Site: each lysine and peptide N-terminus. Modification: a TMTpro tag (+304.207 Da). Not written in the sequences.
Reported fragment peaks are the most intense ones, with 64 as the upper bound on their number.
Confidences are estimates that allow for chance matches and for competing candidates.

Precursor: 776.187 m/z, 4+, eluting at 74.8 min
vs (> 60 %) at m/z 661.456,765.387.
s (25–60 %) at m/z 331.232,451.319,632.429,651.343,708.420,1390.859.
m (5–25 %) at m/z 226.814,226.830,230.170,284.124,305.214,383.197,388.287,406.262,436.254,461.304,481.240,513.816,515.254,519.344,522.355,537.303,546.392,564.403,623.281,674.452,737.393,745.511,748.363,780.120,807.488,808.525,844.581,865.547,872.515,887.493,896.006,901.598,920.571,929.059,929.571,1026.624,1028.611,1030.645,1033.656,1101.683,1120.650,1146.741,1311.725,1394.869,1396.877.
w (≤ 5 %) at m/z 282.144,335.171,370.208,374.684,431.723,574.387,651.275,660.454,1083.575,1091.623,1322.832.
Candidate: MTNNPPSAQIKPGEYGFPLK
How sure: 99%
Lower-ranked matches: none found
Elemental formula: C123[13C]21H228N28[15N]6O38S
Calculated monoisotopic mass: 3100.7201 Da
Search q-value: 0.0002
Observed mass: 3100.719 Da
Assignments: 282.14 int. PPS; 284.12 int. PGE; 305.21 cleaved tag; 331.23 y3²⁺; 436.25 b1; 451.32 y1; 481.24 int. PPSAQ; 537.30 b2; 546.39 y2-H2O; 564.40 y2; 651.28 int. PGEYGF; 651.34 b3; 661.46 y3; 674.45 int. QIK; 737.39 a4; 748.36 b4-NH3; 765.39 b4; 808.53 y4; 865.55 y5; 872.52 y10²⁺; 887.49 b11-NH3²⁺; 896.01 b11²⁺; 929.06 y11²⁺; 929.57 int. PSAQIK; 1028.61 y6; 1120.65 y15²⁺; 1311.73 y9
Looks chimeric with: TLILVGEAK, charge 2, m/z 776.50; its peaks: 519.34 b2; 522.36 y2; 632.43 b3; 708.42 y4; 745.51 b4; 807.49 y5; 844.58 b5; 901.60 b6; 920.57 y6; 1030.65 b7; 1033.66 y7; 1101.68 b8; 1146.74 y8

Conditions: Enzymatic digestion was performed using trypsin. Spectrometer: Orbitrap Fusion Lumos.